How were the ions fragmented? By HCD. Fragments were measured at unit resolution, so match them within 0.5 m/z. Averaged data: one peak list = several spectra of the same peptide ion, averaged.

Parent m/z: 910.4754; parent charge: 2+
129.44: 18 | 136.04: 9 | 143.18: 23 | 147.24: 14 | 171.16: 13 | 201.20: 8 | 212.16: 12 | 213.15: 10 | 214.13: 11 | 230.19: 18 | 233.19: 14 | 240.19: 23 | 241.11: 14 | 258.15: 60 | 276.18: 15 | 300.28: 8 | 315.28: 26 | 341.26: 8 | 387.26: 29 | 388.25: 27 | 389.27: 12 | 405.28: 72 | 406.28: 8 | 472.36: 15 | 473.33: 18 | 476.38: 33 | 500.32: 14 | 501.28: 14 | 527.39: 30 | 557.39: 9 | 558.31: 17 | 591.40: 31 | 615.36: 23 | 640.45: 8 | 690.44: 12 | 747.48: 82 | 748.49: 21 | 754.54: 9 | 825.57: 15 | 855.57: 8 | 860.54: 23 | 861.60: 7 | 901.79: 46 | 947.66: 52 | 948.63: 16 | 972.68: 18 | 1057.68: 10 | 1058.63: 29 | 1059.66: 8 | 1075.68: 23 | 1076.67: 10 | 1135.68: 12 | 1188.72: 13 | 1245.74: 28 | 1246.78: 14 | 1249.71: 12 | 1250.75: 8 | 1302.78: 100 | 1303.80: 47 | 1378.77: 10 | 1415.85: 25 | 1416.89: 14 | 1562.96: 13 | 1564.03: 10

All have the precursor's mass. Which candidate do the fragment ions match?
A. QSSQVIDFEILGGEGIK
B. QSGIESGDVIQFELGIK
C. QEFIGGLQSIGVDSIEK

It is C, QEFIGGLQSIGVDSIEK.

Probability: 0.99
Peaks accounted for:
mz,ion
1302.78,y13
747.48,y7
405.28,b3
258.15,b2
947.66,y9
1303.80,y13 13C
901.79,parent-18^2+
476.38,y4
591.40,y5
1058.63,y10-17
387.26,b3-18
1245.74,y12
1415.85,y14
1075.68,y10
240.19,b2-18
615.36,b6-17
860.54,y8
748.49,y7 13C
230.19,a2
558.31,b5-17
948.63,y9 13C
276.18,y2
147.24,y1
500.32,b4-18
1416.89,y14 13C
1246.78,y12 13C
1562.96,y15
1188.72,y11
690.44,y6
1564.03,y15 13C
1057.68,y10-18
1076.67,y10 13C
557.39,b5-18
406.28,b3 13C
855.57,b8-18
1059.66,y10-17 13C
861.60,y8 13C